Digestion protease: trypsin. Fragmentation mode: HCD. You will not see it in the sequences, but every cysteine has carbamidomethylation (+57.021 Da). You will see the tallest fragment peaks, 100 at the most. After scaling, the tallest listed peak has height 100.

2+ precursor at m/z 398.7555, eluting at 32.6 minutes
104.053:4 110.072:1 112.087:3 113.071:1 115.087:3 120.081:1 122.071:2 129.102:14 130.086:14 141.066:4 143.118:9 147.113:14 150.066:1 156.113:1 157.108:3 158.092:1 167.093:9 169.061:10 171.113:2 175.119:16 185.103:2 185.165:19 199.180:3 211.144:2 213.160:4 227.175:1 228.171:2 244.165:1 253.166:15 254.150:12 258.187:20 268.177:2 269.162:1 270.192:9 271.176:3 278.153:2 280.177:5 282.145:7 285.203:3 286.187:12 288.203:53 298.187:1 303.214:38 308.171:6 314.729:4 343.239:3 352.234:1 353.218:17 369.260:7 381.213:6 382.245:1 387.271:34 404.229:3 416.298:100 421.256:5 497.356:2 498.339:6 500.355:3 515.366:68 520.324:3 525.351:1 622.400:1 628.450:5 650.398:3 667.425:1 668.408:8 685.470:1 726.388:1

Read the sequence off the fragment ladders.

The uncharged mass of the precursor at m/z 398.7555 (2+) is 795.496 Da.

From a start of water plus a proton (19.018), the y ions read from the C-terminal end:
y1 147.113: +128.095 = K
y2 303.214: +156.101 = R
y3 416.298: +113.084 = L/I
y4 515.366: +99.068 = V
y5 628.450: +113.084 = L/I
y6 685.470: +57.020 = G
The last y ion falls 111.03 short of MH+, which corresponds to a gap, left open

b series read N-terminus first; origin at a proton (1.007):
b? 169.061: +168.054 = a gap, left open
b? 282.145: +113.084 = L/I
b? 381.213: +99.068 = V
b? 650.398: +269.185 = a gap that fits L/I + R (order open)
Subtract the last b ion from the whole peptide (MH+, less water): 128.10 = K

Putting the steps together: {111.03}GLVLRK. This is not a full sequence. L = Leu or Ile.

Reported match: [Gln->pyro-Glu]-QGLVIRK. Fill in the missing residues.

111.03 Da is [Gln->pyro-Glu]-Q, whose residues add up to 111.032.
The peptide's calculated mass is 795.497 Da.

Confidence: secure
Peaks accounted for: 112.087 = imm R-NH3; 129.102 = y_1-H2O; 130.086 = y_1-NH3; 141.066 = a_2; 143.118 = internal GL-CO; 147.113 = y_1; 169.061 = b_2; 171.113 = internal GL; 185.165 = internal LV-CO; 213.160 = internal LV; 254.150 = a_3; 258.187 = y_4²⁺; 270.192 = internal IR; 282.145 = b_3; 285.203 = y_2-H2O; 286.187 = y_2-NH3; 303.214 = y_2; 314.729 = y_5²⁺; 343.239 = y_6²⁺; 353.218 = a_4; 369.260 = internal VIR; 381.213 = b_4; 416.298 = y_3; 497.356 = y_4-H2O; 498.339 = y_4-NH3; 515.366 = y_4; 622.400 = a_6; 628.450 = y_5; 650.398 = b_6; 685.470 = y_6